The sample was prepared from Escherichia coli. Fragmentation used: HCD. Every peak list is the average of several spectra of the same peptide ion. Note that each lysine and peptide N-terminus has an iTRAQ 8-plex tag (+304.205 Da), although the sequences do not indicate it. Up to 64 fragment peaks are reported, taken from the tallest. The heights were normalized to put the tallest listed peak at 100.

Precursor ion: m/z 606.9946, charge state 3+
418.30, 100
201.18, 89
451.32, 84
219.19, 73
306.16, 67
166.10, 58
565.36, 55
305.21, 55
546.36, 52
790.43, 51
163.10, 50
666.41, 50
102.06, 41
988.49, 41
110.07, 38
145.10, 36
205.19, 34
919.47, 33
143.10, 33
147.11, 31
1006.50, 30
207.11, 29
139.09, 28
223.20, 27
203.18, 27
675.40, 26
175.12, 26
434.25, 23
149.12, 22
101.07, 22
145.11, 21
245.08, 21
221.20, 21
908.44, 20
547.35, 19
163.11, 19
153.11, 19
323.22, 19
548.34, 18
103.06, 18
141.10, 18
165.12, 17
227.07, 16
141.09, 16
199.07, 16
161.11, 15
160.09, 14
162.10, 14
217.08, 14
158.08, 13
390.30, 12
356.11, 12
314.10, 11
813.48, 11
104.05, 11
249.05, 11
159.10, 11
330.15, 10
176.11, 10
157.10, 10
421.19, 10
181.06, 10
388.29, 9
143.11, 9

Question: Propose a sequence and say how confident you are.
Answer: LQEDESFTNK (very high, 99%)

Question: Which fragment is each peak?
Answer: imm. Q (101.07), imm. E (102.06), intact tag (305.21), a1 (390.30), b1 (418.30), y1 (451.32), b2 (546.36), y2-H2O (547.35), y2-NH3 (548.34), y2 (565.36), y3 (666.41), b3 (675.40), b4 (790.43), y4 (813.48), b5 (919.47), b6-H2O (988.49), b6 (1006.50)

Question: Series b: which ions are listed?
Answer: b1, b2, b3, b4, b5 and b6.